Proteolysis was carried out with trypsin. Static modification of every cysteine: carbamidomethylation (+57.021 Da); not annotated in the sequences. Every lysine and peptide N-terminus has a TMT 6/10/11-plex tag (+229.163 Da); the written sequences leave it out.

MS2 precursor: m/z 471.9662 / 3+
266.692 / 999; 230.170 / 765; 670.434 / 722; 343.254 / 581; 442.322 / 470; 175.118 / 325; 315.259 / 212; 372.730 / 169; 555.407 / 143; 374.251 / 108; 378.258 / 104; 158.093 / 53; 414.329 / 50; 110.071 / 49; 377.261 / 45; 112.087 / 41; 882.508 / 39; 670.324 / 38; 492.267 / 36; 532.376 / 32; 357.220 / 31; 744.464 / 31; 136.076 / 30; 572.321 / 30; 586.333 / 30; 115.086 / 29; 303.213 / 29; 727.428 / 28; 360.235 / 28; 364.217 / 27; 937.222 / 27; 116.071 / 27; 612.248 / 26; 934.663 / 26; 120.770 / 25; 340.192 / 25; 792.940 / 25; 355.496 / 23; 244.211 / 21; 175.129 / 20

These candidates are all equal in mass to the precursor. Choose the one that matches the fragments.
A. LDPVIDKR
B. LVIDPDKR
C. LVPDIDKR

Candidate B. Series b and y, matched ions: 5 for A, 10 for B and 6 for C.

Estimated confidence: very strong
Marked peaks:
- 112.087: immonium R-NH3
- 158.093: y1-NH3+
- 175.118: y1+
- 230.170: tag ion
- 266.692: y2++
- 315.259: a1+
- 343.254: b1+
- 364.217: y4-NH3++
- 372.730: y4++
- 414.329: a2+
- 442.322: b2+
- 532.376: y2+
- 555.407: b3+
- 670.434: b4+
- 727.428: y4-NH3+
- 744.464: y4+
- 882.508: b6+